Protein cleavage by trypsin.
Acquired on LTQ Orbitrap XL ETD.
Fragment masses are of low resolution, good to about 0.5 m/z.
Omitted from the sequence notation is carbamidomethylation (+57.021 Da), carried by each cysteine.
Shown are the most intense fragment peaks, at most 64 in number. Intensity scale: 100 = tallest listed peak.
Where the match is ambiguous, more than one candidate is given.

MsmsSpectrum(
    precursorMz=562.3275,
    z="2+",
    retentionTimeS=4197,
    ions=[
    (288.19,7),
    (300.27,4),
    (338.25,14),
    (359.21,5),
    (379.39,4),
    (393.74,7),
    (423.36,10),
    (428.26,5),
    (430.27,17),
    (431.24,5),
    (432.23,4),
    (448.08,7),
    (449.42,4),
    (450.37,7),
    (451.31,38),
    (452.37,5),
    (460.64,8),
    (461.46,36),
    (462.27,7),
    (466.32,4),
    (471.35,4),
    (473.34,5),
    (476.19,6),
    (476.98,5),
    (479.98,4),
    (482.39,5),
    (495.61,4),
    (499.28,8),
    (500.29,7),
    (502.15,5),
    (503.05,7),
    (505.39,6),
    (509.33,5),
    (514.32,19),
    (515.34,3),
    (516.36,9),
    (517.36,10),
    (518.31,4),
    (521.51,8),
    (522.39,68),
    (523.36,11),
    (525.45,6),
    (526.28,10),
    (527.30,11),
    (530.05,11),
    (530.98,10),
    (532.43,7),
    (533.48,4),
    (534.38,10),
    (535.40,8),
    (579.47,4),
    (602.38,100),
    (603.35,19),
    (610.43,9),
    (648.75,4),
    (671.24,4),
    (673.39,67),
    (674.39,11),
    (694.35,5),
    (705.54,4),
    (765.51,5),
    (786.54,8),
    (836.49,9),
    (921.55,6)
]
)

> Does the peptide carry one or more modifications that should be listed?
Yes. What should be reported: cyclisation to pyroglutamate on the N-terminus.

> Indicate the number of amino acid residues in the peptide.
Its length is 11 residues.

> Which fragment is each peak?
602.38 (y6); 522.39 (b5); 673.39 (y7); 451.31 (b4); 603.35 (y6 iso1); 430.27 (y4); 338.25 (b3); 527.30 (y5-H2O); 523.36 (b5 iso1); 674.39 (y7 iso1); 423.36 (a4); 836.49 (b9); 786.54 (y8); 288.19 (y2); 921.55 (a10); 505.39 (b5-NH3); 694.35 (b7); 359.21 (y3); 452.37 (b4 iso1); 431.24 (y4 iso1); 765.51 (b8); 579.47 (b6)

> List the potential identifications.
(-17.03)-QLLLAGDAALR
Confidence in the match: 0.99

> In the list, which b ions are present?
b3, b4, b5, b6, b7, b8 and b9.

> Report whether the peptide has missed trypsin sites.
Count: 0.